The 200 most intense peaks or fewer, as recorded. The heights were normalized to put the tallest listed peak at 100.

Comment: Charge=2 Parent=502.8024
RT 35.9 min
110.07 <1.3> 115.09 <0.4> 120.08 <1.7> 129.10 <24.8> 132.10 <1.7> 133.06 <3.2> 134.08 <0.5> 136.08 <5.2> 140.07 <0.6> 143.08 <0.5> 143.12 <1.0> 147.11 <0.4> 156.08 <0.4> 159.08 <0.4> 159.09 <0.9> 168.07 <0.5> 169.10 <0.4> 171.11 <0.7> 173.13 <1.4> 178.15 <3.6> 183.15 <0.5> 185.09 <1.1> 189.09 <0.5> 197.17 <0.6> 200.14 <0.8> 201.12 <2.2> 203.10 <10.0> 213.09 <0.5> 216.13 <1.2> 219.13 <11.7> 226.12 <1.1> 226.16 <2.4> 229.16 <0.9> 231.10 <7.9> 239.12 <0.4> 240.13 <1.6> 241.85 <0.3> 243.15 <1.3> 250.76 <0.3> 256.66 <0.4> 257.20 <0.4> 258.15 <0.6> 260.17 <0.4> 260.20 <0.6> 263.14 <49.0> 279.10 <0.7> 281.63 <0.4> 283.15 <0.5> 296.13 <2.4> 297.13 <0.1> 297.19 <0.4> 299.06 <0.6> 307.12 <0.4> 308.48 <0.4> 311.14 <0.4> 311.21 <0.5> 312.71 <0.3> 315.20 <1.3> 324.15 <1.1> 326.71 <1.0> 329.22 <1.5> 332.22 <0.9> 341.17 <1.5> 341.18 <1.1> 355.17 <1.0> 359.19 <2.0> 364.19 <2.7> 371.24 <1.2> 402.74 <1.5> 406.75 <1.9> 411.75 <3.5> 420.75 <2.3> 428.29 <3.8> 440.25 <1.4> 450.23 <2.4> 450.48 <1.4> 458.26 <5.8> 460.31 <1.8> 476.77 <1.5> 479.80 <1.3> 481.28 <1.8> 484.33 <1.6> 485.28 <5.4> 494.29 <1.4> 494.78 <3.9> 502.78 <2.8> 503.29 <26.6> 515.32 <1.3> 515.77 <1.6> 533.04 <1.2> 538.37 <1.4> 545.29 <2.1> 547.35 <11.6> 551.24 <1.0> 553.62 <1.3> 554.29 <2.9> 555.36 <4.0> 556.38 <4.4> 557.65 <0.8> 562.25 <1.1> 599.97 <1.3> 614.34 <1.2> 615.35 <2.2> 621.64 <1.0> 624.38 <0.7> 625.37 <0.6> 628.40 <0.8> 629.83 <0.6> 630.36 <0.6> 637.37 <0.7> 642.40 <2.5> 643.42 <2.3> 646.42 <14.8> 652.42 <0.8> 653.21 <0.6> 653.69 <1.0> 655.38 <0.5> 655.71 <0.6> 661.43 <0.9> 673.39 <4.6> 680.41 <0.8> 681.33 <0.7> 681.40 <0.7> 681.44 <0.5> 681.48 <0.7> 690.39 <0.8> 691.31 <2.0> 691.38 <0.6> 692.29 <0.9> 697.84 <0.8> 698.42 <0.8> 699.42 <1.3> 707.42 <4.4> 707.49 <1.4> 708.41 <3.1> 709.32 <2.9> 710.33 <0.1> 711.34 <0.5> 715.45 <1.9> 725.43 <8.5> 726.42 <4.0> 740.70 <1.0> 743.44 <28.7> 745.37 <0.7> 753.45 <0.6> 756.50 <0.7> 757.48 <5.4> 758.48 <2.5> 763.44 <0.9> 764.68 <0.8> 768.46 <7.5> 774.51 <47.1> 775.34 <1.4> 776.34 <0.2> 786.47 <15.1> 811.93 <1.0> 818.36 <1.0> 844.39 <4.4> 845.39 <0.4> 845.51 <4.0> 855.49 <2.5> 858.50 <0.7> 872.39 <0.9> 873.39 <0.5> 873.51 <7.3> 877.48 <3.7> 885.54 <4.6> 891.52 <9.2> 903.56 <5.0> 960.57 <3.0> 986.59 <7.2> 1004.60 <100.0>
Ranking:
1) TEKVSKISL (confidence 99%)
Modifications: none; Monoisotopic mass: 1003.5914 Da; Error: -1.1 ppm; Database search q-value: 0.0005; Residues whose order the peaks leave open: none
Interpreted peaks:
1004.60,parent+
774.51,y(7)+
786.47,b(7)+
646.42,y(6)+
219.13,y(2)+
547.35,y(5)+
203.10,a(2)+
231.10,b(2)+
768.46,b(7)-H2O+
873.51,b(8)+
458.26,b(4)+
757.48,y(7)-NH3+
903.56,y(8)+
885.54,y(8)-H2O+
673.39,b(6)+
845.51,a(8)+
428.29,internal-VSKI
758.48,a(7)+
855.49,b(8)-H2O+
201.12,y(2)-H2O+
545.29,b(5)+
359.19,b(3)+
460.31,y(4)+
132.10,y(1)+
329.22,internal-SKI
440.25,b(4)-H2O+
315.20,internal-KVS
341.18,b(3)-H2O+
332.22,y(3)+
628.40,y(6)-H2O+
756.50,y(7)-H2O+
311.21,internal-SKI-H2O
655.38,b(6)-H2O+
213.09,b(2)-H2O+
297.19,internal-KVS-H2O
Likely co-fragmented peptide: KNKLASTPF (2+), giving b(2)+ 243.15, y(2)+ 263.14, y(3)+ 364.19, b(3)+ 371.24, b(4)+ 484.33, b(5)+ 555.36, b(6)+ 642.40, b(7)+ 743.44, y(7)+ 763.44, y(8)+ 877.48

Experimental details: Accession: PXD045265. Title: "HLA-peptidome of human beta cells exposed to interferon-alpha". The sample comes from Homo sapiens. Sample details: strain: ECN90 beta-cell line; material: pancreatic beta cells; treatment: interferon-alpha; fraction: odd HPLC fractions pool. No digest: the peptides were measured without adding a protease. The data come from Q Exactive HF.